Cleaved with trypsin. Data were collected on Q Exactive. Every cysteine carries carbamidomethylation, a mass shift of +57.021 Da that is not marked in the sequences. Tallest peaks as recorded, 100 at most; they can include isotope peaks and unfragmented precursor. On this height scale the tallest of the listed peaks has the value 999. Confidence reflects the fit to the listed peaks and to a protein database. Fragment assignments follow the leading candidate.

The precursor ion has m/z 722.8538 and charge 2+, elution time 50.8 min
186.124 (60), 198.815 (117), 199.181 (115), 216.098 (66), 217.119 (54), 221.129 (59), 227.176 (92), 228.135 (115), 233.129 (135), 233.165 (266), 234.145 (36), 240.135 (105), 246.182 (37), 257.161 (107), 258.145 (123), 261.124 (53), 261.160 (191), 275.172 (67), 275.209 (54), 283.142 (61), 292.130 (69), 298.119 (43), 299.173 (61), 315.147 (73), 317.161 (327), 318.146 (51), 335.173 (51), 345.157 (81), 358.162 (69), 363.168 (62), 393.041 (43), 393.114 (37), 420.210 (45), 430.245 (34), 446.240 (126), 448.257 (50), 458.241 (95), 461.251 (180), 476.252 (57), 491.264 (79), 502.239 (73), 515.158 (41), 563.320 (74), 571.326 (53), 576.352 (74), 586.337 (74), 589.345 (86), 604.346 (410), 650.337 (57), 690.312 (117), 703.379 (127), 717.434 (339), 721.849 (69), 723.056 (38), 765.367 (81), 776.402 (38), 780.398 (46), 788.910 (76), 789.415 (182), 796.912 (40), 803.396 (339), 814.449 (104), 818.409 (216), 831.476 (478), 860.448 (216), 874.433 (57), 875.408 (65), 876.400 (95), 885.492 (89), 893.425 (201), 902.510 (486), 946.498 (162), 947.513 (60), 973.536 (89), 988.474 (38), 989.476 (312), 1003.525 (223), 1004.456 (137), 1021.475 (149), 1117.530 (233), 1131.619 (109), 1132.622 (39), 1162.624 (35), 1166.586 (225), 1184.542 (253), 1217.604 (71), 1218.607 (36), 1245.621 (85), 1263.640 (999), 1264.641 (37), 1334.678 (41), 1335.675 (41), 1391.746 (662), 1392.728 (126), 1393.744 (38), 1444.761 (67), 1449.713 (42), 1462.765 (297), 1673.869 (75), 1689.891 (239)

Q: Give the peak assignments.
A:
y2 +VK 246.182
y5 +CMI 650.337
y6 +D 765.367
y7 +Q 893.425
y8 +Q 1021.475
y9 +Y 1184.542
b2 +LF 261.160
y5-NH3²⁺ 317.161
y7-H2O 875.408
y7-NH3 876.400
y8-NH3 1004.456
y8-H2O²⁺ 502.239
a2 233.165

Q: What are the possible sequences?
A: LFYQQDCMIVK - 99%
Probable co-eluting peptide: KGGTFLLNAPYGKDEIWQK/3 at m/z 722.39, with b2 186.124, y2 275.172, y3 461.251, b5 491.264, b6 604.346, y5 703.379, b7 717.434, y6 818.409, b8 831.476, b9 902.510, y7 946.498, y8 1003.525, b11 1162.624, y9 1166.586, y10 1263.640, y11 1334.678, b14 1462.765